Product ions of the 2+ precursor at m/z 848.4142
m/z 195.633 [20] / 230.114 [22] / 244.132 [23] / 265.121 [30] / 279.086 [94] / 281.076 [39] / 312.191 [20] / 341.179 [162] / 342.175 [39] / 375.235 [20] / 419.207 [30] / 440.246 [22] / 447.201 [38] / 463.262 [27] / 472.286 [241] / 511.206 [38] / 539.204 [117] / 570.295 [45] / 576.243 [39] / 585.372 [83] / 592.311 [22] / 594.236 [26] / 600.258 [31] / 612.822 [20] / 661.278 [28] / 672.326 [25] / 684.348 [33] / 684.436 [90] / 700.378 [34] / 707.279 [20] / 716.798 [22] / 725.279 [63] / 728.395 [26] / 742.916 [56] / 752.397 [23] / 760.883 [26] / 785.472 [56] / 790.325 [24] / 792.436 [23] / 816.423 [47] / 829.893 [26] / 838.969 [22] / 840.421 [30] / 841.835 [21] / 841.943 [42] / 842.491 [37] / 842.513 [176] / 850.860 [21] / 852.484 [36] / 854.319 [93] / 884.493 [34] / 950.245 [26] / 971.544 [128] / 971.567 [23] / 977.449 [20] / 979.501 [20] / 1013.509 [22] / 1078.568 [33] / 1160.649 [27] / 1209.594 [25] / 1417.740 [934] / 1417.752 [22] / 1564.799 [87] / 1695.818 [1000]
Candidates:
1) M(+15.99)MPYWEGTVLPSLR, 0.55
2) MM(+15.99)PYWEGTVLPSLR, 0.40
Too few site-determining ions to place the modification firmly.
Source protein: 2,3-bisphosphoglycerate-dependent phosphoglycerate mutase (gpmA, B2UQ72); Location: 159-172; Species: Akkermansia muciniphila
Matched peaks, assuming the first: 1695.818 (parent), 472.286 (y4), 842.513 (y8), 971.544 (y9), 539.204 (b4), 279.086 (b2), 854.319 (b6), 684.436 (y6), 585.372 (y5), 725.279 (b5), 576.243 (internal-PYWE), 447.201 (internal-PYW), 511.206 (a4), 700.378 (y12-H2O++), 661.278 (b5-CH4SO), 790.325 (b6-CH4SO), 1417.752 (y12), 375.235 (y3), 707.279 (b5-H2O)

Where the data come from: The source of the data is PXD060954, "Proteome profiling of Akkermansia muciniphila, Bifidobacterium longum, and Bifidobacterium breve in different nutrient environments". The sample was sourced from Akkermansia muciniphila ATCC BAA-835. Sample details: strain: ATCC BAA-835; treatment: monoculture; medium: BHI base medium; material: cell pellet; time: 24 h. Proteins were digested with trypsin. These spectra were measured on timsTOF Pro.